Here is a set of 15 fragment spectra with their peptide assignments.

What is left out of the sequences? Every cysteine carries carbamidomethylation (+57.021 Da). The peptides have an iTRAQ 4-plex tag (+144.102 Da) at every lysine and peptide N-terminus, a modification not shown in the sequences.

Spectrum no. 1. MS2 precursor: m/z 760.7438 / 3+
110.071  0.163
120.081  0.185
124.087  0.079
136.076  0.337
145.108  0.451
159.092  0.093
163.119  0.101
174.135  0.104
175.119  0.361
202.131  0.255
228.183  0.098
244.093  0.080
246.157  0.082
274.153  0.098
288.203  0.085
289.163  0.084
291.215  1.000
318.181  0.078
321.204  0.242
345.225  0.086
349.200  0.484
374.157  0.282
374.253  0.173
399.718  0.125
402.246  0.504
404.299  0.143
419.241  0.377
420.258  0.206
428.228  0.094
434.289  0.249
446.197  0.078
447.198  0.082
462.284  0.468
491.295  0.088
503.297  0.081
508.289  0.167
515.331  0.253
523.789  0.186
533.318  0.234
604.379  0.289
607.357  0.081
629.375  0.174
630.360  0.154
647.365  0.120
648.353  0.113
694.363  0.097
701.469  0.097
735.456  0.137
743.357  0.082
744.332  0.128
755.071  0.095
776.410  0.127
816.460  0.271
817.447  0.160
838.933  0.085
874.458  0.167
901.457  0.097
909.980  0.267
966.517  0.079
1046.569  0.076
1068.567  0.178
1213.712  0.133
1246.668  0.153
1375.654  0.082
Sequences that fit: {"GFLANEQYGALRPDLAEK": "99%"}
PTMs: only the fixed ones
Elemental formula: C97[13C]6H162N26[15N]2O30
Error: -2.5 ppm
Bonds covered: 12 of 17
Order not fixed by the main ion series: Q7-Y8, G9-R12, P13-D14
Peak annotations: 291.22: y(1), 420.26: y(2), 491.30: y(3), 604.38: y(4), 816.46: y(6), 1213.71: y(10), 607.36: y(10)++, 874.46: y(14)++, 909.98: y(15)++, 966.52: y(16)++, 202.13: b(1), 349.20: b(2), 462.28: b(3), 533.32: b(4), 647.37: b(5), 776.41: b(6), 838.93: b(14)++, 402.25: y(2)-H2O, 901.46: y(15)-NH3++, 174.14: a(1), 321.20: a(2), 434.29: a(3), 755.07: prec-NH3+++, 244.09: int(NE), 120.08: imm F, 136.08: imm Y, 145.11: tag ion

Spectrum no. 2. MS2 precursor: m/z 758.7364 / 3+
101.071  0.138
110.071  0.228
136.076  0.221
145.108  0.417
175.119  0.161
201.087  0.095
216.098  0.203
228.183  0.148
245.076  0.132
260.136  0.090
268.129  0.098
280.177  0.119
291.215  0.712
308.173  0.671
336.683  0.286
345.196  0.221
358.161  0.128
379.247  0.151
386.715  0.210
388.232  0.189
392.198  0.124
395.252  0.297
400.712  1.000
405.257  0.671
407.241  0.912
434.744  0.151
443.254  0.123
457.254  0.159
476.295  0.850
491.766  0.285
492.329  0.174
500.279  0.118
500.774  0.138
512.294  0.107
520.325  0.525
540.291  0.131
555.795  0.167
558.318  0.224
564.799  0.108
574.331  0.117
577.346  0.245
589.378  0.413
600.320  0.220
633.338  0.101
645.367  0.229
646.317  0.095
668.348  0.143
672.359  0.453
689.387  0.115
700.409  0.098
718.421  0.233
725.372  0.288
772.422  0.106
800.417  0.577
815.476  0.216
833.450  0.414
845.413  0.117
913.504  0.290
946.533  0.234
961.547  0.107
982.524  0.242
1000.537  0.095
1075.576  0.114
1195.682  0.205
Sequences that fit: {"LHYNQLSQAELDELANK": "99%"}
PTMs: only the fixed ones
Elemental formula: C94[13C]6H160N26[15N]2O32
Error: -1.0 ppm
Bonds covered: 15 of 16
Order not fixed by the main ion series: L1-H2
Peak annotations: 291.22: y(1), 405.26: y(2), 476.30: y(3), 589.38: y(4), 718.42: y(5), 833.45: y(6), 946.53: y(7), 1075.58: y(8), 395.25: b(2), 558.32: b(3), 672.36: b(4), 336.68: b(4)++, 800.42: b(5), 400.71: b(5)++, 913.50: b(6), 457.25: b(6)++, 1000.54: b(7), 500.77: b(7)++, 564.80: b(8)++, 600.32: b(9)++, 388.23: y(2)-NH3, 700.41: y(5)-H2O, 392.20: b(5)-NH3++, 982.52: b(7)-H2O, 491.77: b(7)-H2O++, 555.80: b(8)-H2O++, 772.42: a(5), 201.09: int(AE), 216.10: int(SQ), 245.08: int(DE), 358.16: int(ELD), 101.07: imm Q, 110.07: imm H, 136.08: imm Y, 145.11: tag ion

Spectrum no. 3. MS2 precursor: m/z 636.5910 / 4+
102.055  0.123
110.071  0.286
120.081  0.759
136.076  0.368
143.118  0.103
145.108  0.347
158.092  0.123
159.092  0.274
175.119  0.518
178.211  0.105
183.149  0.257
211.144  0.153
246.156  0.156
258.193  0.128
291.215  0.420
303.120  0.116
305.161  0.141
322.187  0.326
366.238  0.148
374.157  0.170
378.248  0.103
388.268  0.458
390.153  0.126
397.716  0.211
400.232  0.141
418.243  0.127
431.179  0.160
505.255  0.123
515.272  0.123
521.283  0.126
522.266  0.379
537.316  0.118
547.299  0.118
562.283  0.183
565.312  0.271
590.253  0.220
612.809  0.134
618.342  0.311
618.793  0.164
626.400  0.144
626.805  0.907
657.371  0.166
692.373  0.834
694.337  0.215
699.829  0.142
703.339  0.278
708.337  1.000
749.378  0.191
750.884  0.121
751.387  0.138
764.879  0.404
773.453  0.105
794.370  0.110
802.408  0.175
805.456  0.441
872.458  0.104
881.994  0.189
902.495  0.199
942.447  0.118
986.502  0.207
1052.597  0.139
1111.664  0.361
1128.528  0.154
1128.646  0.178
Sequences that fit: {"IANDNSLNHEYLPILGLAEFR": "99%"}
PTMs: only the fixed ones
Elemental formula: C112[13C]3H179N30[15N]O34
Error: +1.9 ppm
Bonds covered: 12 of 20
Order not fixed by the main ion series: A2-L7, P13-I14, G16-L17, A18-E19
Peak annotations: 175.12: y(1), 322.19: y(2), 522.27: y(4), 692.37: y(6), 805.46: y(7), 258.19: b(1), 872.46: b(7), 986.50: b(8), 562.28: b(9)++, 626.81: b(10)++, 708.34: b(11)++, 764.88: b(12)++, 158.09: y(1)-NH3, 305.16: y(2)-NH3, 699.83: b(11)-NH3++, 183.15: int(LP-CO), 211.14: int(LP), 102.06: imm E, 110.07: imm H, 120.08: imm F, 136.08: imm Y, 145.11: tag ion

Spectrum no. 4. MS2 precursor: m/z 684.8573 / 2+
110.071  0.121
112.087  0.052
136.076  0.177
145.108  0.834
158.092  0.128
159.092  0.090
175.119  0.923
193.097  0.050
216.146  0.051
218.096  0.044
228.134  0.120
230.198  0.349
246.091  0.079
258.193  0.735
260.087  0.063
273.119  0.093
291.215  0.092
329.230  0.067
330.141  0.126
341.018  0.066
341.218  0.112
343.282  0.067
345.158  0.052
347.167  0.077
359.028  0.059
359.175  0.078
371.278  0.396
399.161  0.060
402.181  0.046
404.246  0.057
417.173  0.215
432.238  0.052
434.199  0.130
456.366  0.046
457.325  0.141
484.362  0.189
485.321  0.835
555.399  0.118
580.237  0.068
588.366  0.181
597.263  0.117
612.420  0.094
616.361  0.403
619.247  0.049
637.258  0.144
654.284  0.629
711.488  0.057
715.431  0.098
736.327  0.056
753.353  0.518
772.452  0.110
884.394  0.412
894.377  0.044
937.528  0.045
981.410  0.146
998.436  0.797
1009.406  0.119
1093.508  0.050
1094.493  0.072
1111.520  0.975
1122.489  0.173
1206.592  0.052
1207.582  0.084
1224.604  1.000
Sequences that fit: {"LLNMVGYSGDR": "99%"}
PTMs: only the fixed ones
Elemental formula: C56[13C]3H97N16[15N]O18S
Error: +0.8 ppm
Bonds covered: 9 of 10
Order not fixed by the main ion series: G9-D10
Peak annotations: 175.12: y(1), 347.17: y(3), 434.20: y(4), 597.26: y(5), 654.28: y(6), 753.35: y(7), 884.39: y(8), 998.44: y(9), 1111.52: y(10), 258.19: b(1), 371.28: b(2), 485.32: b(3), 616.36: b(4), 715.43: b(5), 772.45: b(6), 158.09: y(1)-NH3, 273.12: y(2)-NH3, 330.14: y(3)-NH3, 417.17: y(4)-NH3, 580.24: y(5)-NH3, 637.26: y(6)-NH3, 736.33: y(7)-NH3, 981.41: y(9)-NH3, 1093.51: y(10)-H2O, 1094.49: y(10)-NH3, 230.20: a(1), 343.28: a(2), 457.33: a(3), 588.37: a(4), 218.10: int(NM-CO), 228.13: int(LN), 246.09: int(NM), 260.09: int(SGD), 345.16: int(NMV), 359.18: int(LNM), 402.18: int(NMVG), 112.09: imm R-NH3, 136.08: imm Y, 145.11: tag ion

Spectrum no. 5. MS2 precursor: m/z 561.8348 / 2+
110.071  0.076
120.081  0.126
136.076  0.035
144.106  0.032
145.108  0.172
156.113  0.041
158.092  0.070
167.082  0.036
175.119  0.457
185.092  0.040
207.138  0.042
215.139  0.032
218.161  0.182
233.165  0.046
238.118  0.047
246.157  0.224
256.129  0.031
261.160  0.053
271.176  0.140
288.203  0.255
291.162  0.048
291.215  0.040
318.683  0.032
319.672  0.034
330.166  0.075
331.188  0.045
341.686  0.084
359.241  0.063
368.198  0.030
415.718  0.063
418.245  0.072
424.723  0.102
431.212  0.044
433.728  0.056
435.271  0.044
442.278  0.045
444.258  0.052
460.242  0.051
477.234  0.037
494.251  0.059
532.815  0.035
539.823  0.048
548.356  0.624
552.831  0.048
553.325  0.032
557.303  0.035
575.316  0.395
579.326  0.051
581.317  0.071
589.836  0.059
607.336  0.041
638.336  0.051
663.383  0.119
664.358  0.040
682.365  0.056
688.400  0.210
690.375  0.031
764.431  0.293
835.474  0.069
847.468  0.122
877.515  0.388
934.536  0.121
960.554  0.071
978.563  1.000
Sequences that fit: {"TITDLFLR": "99%"}
PTMs: only the fixed ones
Elemental formula: C49[13C]3H87N12[15N]O14
Error: -1.4 ppm
Bonds covered: 7 of 7
Order not fixed by the main ion series: none
Peak annotations: 175.12: y(1), 288.20: y(2), 435.27: y(3), 548.36: y(4), 663.38: y(5), 764.43: y(6), 877.52: y(7), 246.16: b(1), 359.24: b(2), 575.32: b(4), 688.40: b(5), 835.47: b(6), 158.09: y(1)-NH3, 271.18: y(2)-NH3, 418.25: y(3)-NH3, 442.28: b(3)-H2O, 557.30: b(4)-H2O, 218.16: a(1), 552.83: prec-H2O++, 553.33: prec-NH3++, 215.14: int(IT), 233.17: int(LF-CO), 261.16: int(LF), 330.17: int(ITD), 477.23: int(TDLF), 120.08: imm F, 145.11: tag ion

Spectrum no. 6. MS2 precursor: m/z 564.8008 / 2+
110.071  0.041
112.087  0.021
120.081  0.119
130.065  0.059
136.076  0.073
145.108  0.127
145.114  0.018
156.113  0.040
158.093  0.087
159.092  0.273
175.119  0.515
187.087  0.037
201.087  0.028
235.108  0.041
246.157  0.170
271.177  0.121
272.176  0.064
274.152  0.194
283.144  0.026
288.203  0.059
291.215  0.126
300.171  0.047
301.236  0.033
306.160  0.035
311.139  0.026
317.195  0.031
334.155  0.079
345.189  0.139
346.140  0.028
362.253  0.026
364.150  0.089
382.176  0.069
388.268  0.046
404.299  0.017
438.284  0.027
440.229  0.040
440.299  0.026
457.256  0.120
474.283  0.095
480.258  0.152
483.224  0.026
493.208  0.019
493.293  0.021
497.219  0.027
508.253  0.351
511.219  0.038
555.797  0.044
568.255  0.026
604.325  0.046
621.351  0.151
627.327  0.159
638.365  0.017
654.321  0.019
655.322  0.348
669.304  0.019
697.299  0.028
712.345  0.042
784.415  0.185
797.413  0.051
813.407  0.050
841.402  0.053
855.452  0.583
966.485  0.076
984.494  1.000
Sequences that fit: {"EAYFWLR": "99%"}
PTMs: only the fixed ones
Elemental formula: C53[13C]3H77N12[15N]O12
Error: -1.3 ppm
Bonds covered: 6 of 6
Order not fixed by the main ion series: none
Peak annotations: 175.12: y(1), 288.20: y(2), 474.28: y(3), 621.35: y(4), 784.42: y(5), 855.45: y(6), 274.15: b(1), 345.19: b(2), 508.25: b(3), 655.32: b(4), 841.40: b(5), 158.09: y(1)-NH3, 271.18: y(2)-NH3, 457.26: y(3)-NH3, 604.33: y(4)-NH3, 246.16: a(1), 317.20: a(2), 480.26: a(3), 627.33: a(4), 813.41: a(5), 555.80: prec-H2O++, 235.11: int(AY), 272.18: int(WL-CO), 283.14: int(YF-CO), 300.17: int(WL), 306.16: int(FW-CO), 311.14: int(YF), 334.16: int(FW), 382.18: int(AYF), 497.22: int(YFW), 568.26: int(AYFW), 112.09: imm R-NH3, 120.08: imm F, 136.08: imm Y, 159.09: imm W, 145.11: tag ion

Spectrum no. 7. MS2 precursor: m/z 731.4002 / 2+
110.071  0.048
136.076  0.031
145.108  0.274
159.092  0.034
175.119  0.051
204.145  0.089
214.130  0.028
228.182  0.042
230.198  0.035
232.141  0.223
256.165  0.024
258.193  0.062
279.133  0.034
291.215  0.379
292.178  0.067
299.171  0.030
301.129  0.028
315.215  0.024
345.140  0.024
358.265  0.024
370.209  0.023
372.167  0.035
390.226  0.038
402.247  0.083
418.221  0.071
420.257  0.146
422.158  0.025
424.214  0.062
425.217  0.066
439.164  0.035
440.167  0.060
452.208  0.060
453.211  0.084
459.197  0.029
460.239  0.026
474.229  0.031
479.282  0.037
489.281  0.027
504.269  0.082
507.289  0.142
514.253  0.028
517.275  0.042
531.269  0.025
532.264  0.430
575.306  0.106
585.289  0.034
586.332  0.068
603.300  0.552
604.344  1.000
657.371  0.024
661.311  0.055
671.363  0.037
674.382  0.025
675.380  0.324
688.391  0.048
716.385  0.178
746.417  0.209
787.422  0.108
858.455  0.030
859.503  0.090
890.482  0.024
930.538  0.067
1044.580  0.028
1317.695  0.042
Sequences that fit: {"SWNALAAPSEK": "99%"}
PTMs: only the fixed ones
Elemental formula: C60[13C]6H104N16[15N]2O19
Error: -0.6 ppm
Bonds covered: 10 of 10
Order not fixed by the main ion series: none
Peak annotations: 291.22: y(1), 420.26: y(2), 507.29: y(3), 604.34: y(4), 675.38: y(5), 746.42: y(6), 859.50: y(7), 930.54: y(8), 1044.58: y(9), 232.14: b(1), 418.22: b(2), 532.26: b(3), 603.30: b(4), 716.39: b(5), 787.42: b(6), 858.46: b(7), 402.25: y(2)-H2O, 489.28: y(3)-H2O, 586.33: y(4)-H2O, 657.37: y(5)-H2O, 514.25: b(3)-H2O, 585.29: b(4)-H2O, 204.15: a(1), 390.23: a(2), 504.27: a(3), 575.31: a(4), 688.39: a(5), 256.17: int(ALA), 299.17: int(NAL), 301.13: int(WN), 370.21: int(NALA), 372.17: int(WNA), 159.09: imm W, 145.11: tag ion

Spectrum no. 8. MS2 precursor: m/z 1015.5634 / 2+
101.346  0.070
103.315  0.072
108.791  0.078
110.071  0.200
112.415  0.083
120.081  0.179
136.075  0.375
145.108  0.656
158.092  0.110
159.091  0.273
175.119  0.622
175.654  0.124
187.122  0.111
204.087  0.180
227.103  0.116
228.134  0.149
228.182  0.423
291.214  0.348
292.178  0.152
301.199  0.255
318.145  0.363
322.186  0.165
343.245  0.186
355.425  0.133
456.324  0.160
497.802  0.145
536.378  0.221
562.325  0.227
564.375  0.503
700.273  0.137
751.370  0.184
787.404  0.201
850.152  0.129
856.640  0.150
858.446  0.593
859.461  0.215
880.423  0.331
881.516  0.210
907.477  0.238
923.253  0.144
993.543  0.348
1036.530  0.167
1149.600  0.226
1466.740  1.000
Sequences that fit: {"FKPGYLEATLNWFR": "99%"}
PTMs: only the fixed ones
Elemental formula: C93[13C]6H144N22[15N]2O22
Error: +4.6 ppm
Bonds covered: 7 of 13
Order not fixed by the main ion series: P3-Y5, A8-W12
Peak annotations: 175.12: y(1), 322.19: y(2), 907.48: y(7), 1036.53: y(8), 1149.60: y(9), 1466.74: y(12), 292.18: b(1), 564.38: b(2), 881.52: b(5), 562.33: b(7)++, 158.09: y(1)-NH3, 536.38: a(2), 228.13: int(LN), 318.15: int(PGY), 120.08: imm F, 136.08: imm Y, 159.09: imm W, 145.11: tag ion

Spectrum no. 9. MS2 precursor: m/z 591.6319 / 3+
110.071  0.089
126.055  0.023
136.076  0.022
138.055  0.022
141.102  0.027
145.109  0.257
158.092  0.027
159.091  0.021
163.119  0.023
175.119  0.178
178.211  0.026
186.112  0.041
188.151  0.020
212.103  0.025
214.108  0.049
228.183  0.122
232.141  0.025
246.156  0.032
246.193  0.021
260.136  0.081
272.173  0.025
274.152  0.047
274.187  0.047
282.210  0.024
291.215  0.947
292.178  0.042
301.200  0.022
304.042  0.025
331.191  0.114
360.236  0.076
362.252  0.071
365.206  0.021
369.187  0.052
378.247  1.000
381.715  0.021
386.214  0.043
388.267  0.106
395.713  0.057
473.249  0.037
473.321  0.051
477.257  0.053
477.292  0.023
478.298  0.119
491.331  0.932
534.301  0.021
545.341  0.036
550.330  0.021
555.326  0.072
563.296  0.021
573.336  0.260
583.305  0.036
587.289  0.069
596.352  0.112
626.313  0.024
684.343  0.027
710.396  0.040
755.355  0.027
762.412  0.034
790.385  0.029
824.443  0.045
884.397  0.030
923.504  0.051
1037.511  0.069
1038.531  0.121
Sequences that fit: {"KEDEVEEWQHR": "90%"}
PTMs: only the fixed ones
Elemental formula: C71[13C]6H117N21[15N]2O25
Error: +0.3 ppm
Bonds covered: 6 of 10
Order not fixed by the main ion series: K1-D3, W8-H10
Peak annotations: 175.12: y(1), 626.31: y(4), 755.36: y(5), 884.40: y(6), 331.19: b(3)++, 395.71: b(4)++, 158.09: y(1)-NH3, 110.07: imm H, 159.09: imm W, 145.11: tag ion

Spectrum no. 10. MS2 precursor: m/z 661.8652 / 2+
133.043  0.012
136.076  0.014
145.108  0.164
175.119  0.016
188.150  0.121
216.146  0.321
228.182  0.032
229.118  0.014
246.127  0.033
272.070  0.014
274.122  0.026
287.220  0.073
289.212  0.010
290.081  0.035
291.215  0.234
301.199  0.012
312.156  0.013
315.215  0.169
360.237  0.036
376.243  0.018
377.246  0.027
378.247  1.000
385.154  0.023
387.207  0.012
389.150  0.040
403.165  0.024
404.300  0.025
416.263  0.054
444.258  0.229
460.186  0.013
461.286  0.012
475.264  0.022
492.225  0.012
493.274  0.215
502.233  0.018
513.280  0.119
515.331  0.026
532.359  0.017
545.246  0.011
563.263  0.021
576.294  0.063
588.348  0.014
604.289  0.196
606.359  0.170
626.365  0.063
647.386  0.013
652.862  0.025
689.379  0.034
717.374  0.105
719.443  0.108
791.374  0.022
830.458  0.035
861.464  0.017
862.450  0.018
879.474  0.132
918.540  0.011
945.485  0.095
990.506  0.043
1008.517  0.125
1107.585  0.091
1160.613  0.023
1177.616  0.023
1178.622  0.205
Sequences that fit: {"AVECLLDSK": "99%"}
PTMs: only the fixed ones
Elemental formula: C51[13C]6H99N13[15N]2O18S
Error: +0.2 ppm
Bonds covered: 8 of 8
Order not fixed by the main ion series: none
Peak annotations: 291.22: y(1), 378.25: y(2), 493.27: y(3), 606.36: y(4), 719.44: y(5), 879.47: y(6), 1008.52: y(7), 1107.59: y(8), 216.15: b(1), 315.22: b(2), 444.26: b(3), 604.29: b(4), 717.37: b(5), 830.46: b(6), 945.49: b(7), 360.24: y(2)-H2O, 475.26: y(3)-H2O, 588.35: y(4)-H2O, 861.46: y(6)-H2O, 862.45: y(6)-NH3, 990.51: y(7)-H2O, 188.15: a(1), 287.22: a(2), 416.26: a(3), 576.29: a(4), 689.38: a(5), 652.86: prec-H2O++, 229.12: int(VE), 246.13: int(CL-CO), 272.07: int(EC-H2O), 274.12: int(CL), 290.08: int(EC), 385.15: int(ECL-H2O), 387.21: int(CLL), 389.15: int(VEC), 403.17: int(ECL), 502.23: int(VECL), 133.04: imm C(cam), 145.11: tag ion

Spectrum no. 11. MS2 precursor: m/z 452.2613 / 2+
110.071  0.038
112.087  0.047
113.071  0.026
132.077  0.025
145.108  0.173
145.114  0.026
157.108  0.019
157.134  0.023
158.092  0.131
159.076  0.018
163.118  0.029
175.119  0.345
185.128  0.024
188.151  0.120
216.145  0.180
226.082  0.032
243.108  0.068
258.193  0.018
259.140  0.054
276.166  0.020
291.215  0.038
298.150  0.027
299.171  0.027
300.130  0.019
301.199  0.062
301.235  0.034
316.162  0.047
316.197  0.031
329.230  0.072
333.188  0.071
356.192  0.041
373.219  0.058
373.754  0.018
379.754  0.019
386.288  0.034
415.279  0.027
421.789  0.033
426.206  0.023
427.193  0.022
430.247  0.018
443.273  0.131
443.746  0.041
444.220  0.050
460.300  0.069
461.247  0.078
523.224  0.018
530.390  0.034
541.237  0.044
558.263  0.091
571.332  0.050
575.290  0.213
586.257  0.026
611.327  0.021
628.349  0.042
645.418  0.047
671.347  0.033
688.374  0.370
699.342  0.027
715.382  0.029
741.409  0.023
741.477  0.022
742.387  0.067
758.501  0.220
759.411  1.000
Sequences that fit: {"ALNQGTR": "99%"}
PTMs: only the fixed ones
Elemental formula: C34[13C]3H66N13[15N]O12
Error: +2.7 ppm
Bonds covered: 6 of 6
Order not fixed by the main ion series: none
Peak annotations: 175.12: y(1), 276.17: y(2), 333.19: y(3), 461.25: y(4), 575.29: y(5), 688.37: y(6), 216.15: b(1), 329.23: b(2), 443.27: b(3), 571.33: b(4), 628.35: b(5), 157.11: y(1)-H2O, 158.09: y(1)-NH3, 259.14: y(2)-NH3, 316.16: y(3)-NH3, 444.22: y(4)-NH3, 558.26: y(5)-NH3, 671.35: y(6)-NH3, 611.33: b(5)-NH3, 188.15: a(1), 301.24: a(2), 415.28: a(3), 443.75: prec-NH3++, 159.08: int(GT), 243.11: int(NQ), 300.13: int(NQG), 356.19: int(LNQ), 112.09: imm R-NH3, 145.11: tag ion

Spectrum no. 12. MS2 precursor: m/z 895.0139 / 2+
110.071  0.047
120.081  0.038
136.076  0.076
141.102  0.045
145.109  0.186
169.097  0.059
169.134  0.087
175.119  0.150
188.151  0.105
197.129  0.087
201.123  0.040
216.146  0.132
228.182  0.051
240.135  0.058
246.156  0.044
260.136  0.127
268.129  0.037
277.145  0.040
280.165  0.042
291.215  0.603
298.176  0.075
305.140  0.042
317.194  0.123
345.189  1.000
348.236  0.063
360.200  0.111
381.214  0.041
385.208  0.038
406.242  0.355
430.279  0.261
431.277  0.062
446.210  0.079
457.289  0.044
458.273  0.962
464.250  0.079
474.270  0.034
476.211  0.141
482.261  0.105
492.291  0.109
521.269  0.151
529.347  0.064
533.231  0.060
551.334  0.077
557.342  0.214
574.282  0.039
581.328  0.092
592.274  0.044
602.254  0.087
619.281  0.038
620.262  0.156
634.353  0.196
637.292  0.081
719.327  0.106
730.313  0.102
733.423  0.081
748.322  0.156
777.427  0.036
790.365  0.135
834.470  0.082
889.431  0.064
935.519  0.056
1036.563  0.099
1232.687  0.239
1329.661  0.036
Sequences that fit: {"AEIVPVTTTVLDDK": "99%"}
PTMs: only the fixed ones
Elemental formula: C74[13C]6H137N17[15N]2O26
Error: +0.5 ppm
Bonds covered: 12 of 13
Order not fixed by the main ion series: P5-V6
Peak annotations: 291.22: y(1), 406.24: y(2), 521.27: y(3), 634.35: y(4), 733.42: y(5), 834.47: y(6), 935.52: y(7), 1036.56: y(8), 1232.69: y(10), 216.15: b(1), 345.19: b(2), 458.27: b(3), 557.34: b(4), 188.15: a(1), 317.19: a(2), 430.28: a(3), 529.35: a(4), 169.13: int(VP-CO), 197.13: int(VP), 201.12: int(VT), 280.17: int(PVT-H2O), 298.18: int(PVT), 145.11: tag ion

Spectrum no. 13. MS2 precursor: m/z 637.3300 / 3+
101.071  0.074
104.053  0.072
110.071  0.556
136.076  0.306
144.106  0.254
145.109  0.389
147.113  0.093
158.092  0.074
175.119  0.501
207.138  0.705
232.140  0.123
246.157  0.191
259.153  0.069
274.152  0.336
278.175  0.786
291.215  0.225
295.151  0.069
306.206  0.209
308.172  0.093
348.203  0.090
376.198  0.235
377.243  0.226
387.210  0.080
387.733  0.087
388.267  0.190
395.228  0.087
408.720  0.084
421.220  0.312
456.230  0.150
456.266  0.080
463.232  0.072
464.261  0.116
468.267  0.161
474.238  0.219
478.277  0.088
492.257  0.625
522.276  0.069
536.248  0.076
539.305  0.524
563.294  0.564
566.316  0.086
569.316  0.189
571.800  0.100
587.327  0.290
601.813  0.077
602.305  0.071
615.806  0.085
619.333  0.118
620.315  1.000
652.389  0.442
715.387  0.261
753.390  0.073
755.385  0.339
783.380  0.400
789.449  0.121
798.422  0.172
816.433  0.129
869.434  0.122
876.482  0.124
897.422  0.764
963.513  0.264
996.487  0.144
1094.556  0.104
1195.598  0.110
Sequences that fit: {"NQSIQTMSSHLAGVHR": "99%"}
PTMs: only the fixed ones
Elemental formula: C76[13C]3H132N27[15N]O25S
Error: -1.5 ppm
Bonds covered: 13 of 15
Order not fixed by the main ion series: G13-H15
Peak annotations: 175.12: y(1), 468.27: y(4), 539.31: y(5), 652.39: y(6), 789.45: y(7), 395.23: y(7)++, 876.48: y(8), 963.51: y(9), 1094.56: y(10), 1195.60: y(11), 259.15: b(1), 387.21: b(2), 474.24: b(3), 587.33: b(4), 715.39: b(5), 816.43: b(6), 158.09: y(1)-NH3, 295.15: y(2)-NH3, 522.28: y(5)-NH3, 753.39: y(14)-H2O++, 456.23: b(3)-H2O, 569.32: b(4)-H2O, 798.42: b(6)-H2O, 101.07: imm Q, 104.05: imm M, 110.07: imm H, 145.11: tag ion

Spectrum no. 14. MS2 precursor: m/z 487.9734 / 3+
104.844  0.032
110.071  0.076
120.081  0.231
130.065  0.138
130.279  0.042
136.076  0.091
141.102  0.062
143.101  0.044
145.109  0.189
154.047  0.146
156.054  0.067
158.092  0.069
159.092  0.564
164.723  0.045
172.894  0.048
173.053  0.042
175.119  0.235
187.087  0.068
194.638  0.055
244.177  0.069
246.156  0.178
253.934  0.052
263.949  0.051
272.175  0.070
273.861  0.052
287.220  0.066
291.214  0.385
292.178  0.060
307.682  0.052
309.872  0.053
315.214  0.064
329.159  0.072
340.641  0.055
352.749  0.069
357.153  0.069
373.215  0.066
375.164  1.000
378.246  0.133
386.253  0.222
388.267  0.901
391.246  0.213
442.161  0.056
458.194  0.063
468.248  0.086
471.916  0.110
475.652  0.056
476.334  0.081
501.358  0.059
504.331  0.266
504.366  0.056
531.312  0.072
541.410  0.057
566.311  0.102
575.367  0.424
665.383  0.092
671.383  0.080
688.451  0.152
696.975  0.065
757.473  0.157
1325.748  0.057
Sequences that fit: {"VFIALSWIPK": "99%"}
PTMs: only the fixed ones
Elemental formula: C68[13C]6H116N14[15N]2O14
Error: -1.0 ppm
Bonds covered: 8 of 9
Order not fixed by the main ion series: S6-W7
Peak annotations: 291.21: y(1), 388.27: y(2), 194.64: y(2)++, 501.36: y(3), 244.18: b(1), 391.25: b(2), 504.33: b(3), 575.37: b(4), 688.45: b(5), 757.47: b(6)-H2O, 476.33: a(3), 120.08: imm F, 159.09: imm W, 145.11: tag ion

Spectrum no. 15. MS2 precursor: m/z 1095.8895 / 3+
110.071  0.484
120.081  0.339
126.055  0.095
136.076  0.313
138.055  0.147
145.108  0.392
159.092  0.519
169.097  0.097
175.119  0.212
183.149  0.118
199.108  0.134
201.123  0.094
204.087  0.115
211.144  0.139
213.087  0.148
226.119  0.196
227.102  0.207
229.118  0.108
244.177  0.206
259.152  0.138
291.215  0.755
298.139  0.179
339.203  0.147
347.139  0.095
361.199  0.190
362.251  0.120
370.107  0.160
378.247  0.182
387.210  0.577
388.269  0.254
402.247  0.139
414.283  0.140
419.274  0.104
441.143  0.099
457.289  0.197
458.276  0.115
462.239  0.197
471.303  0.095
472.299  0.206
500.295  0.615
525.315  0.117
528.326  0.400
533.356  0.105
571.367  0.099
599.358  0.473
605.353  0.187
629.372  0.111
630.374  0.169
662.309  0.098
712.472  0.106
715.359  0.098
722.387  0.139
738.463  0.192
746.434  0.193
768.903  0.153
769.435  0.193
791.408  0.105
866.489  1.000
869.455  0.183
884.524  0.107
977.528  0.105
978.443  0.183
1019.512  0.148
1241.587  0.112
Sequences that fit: {"VVNAPIFHVNADDPEAVIYVCSVAAEWR": "90%"}
PTMs: only the fixed ones
Elemental formula: C146[13C]3H225N38[15N]O43S
Error: +1.7 ppm
Bonds covered: 8 of 27
Order not fixed by the main ion series: V2-N3, P5-I6, F7-D13, P14-V20, C21-E26
Peak annotations: 175.12: y(1), 361.20: y(2), 978.44: y(8), 244.18: b(1), 457.29: b(3), 528.33: b(4), 738.46: b(6), 768.90: b(13)++, 298.14: int(PEA), 347.14: int(VCS), 110.07: imm H, 120.08: imm F, 136.08: imm Y, 159.09: imm W, 145.11: tag ion

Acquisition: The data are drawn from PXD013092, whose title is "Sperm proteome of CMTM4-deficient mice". The sample was obtained from Mus musculus. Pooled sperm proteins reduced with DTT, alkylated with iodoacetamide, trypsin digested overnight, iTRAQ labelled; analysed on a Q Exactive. Conditions of this sample: material: sperm; itraq mix: Cmtm4 knockout and wild type. Proteolysis was carried out with trypsin. The measurements were made on Q Exactive.